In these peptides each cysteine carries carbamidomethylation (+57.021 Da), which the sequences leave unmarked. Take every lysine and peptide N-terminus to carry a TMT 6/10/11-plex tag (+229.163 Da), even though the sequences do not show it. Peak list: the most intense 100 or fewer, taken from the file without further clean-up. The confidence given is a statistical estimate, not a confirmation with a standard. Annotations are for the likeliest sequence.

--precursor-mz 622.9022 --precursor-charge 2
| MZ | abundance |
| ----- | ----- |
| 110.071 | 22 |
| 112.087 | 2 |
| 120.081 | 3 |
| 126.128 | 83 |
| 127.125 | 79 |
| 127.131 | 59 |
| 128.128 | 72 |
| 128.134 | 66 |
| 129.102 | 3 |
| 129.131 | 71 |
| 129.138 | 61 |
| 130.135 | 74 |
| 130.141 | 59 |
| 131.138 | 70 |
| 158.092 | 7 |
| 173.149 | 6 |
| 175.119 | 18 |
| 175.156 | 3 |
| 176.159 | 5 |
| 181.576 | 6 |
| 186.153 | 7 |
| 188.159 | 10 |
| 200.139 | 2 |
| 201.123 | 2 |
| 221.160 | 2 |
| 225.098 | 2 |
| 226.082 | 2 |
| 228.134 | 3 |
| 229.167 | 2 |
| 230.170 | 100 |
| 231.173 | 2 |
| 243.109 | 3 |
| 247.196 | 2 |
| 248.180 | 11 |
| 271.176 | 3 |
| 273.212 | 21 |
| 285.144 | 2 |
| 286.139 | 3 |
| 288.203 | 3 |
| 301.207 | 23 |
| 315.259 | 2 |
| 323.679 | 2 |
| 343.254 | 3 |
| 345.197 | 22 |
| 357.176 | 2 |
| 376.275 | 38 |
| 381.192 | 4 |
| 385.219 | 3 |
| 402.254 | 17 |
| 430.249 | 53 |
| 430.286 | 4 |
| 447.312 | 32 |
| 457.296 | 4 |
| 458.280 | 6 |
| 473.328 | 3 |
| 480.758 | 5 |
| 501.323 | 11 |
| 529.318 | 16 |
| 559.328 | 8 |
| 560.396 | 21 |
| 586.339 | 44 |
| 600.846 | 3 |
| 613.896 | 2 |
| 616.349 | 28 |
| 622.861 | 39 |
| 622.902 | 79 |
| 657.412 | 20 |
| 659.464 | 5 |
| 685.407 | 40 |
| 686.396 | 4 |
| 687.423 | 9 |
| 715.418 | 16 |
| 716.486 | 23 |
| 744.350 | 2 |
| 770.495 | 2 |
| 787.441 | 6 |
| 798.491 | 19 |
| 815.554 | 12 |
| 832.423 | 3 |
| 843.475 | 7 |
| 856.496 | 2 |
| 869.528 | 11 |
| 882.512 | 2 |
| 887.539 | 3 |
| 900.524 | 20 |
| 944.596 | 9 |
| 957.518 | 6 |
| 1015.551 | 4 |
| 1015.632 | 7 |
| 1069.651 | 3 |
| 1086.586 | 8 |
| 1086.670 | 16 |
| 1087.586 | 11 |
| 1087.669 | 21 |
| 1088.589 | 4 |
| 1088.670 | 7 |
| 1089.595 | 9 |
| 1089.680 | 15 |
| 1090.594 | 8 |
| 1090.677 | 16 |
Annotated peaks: 126.128 is reporter ion, 127.125 is reporter ion, 127.131 is reporter ion, 128.128 is reporter ion, 128.134 is reporter ion, 129.131 is reporter ion, 129.138 is reporter ion, 130.135 is reporter ion, 130.141 is reporter ion, 131.138 is reporter ion, 230.170 is cleaved tag, 231.173 is cleaved tag 13C, 273.212 is a1, 286.139 is int EVG, 301.207 is b1, 376.275 is y1, 402.254 is a2, 430.249 is b2, 430.286 is y2-NH3, 447.312 is y2, 501.323 is a3, 529.318 is b3, 560.396 is y3, 586.339 is b4, 613.896 is parent-H2O^2, 622.902 is parent^2, 657.412 is a5, 659.464 is y4, 685.407 is b5, 716.486 is y5, 770.495 is a6, 798.491 is b6, 815.554 is y6, 869.528 is b7, 944.596 is y7
Rank 1: AEVGVIAK
Certainty: very strong, 99%
Also possible: none
Chemical formula: C51[13C]8H103N11[15N]2O15
Share of listed intensity explained: 73%
Bonds covered: 7 of 7
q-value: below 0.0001
From protein: AP-3 complex subunit beta-2 (Ap3b2, Q9JME5)
Taxon: Mus musculus
Observed mass: 1243.790 Da
Order taken from the database: none

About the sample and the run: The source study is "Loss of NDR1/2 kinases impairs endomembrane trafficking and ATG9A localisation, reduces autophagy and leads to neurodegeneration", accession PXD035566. The sample is from Mus musculus. The protease used was trypsin. Recorded with HCD fragmentation (instrument: Orbitrap Eclipse).